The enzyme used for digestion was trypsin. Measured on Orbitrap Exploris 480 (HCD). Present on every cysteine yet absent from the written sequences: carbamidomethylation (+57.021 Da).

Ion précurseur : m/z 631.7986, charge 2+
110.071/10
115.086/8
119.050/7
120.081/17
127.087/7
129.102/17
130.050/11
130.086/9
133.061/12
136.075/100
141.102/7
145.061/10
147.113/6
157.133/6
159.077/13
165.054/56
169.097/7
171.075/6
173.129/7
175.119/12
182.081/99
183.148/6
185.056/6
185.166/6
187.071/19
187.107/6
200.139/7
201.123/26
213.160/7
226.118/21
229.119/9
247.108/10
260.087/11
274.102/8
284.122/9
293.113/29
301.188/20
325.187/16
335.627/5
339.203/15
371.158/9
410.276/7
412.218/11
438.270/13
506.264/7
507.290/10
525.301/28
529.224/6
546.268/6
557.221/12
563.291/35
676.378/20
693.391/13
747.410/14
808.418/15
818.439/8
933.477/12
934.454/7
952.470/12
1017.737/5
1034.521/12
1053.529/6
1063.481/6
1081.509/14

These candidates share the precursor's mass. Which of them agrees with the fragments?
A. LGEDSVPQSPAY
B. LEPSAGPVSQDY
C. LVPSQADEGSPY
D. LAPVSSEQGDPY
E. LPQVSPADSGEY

Answer: E

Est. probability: 98%
Annotated peaks:
182.081: y1
339.203: b3
438.270: b4
525.301: b5
693.391: b7
808.418: b8
952.470: b10
1081.509: b11
293.113: y2-18
507.290: b5-18
934.454: b10-18
183.148: a2
410.276: a4
141.102: internal PA-28
145.061: internal SG
159.077: internal AD-28
169.097: internal PA
187.071: internal AD
187.107: internal VS
226.118: internal PQ
260.087: internal DSG
274.102: internal ADS
284.122: internal PAD
325.187: internal PQV
412.218: internal PQVS
557.221: internal PADSGE
136.075: Y immonium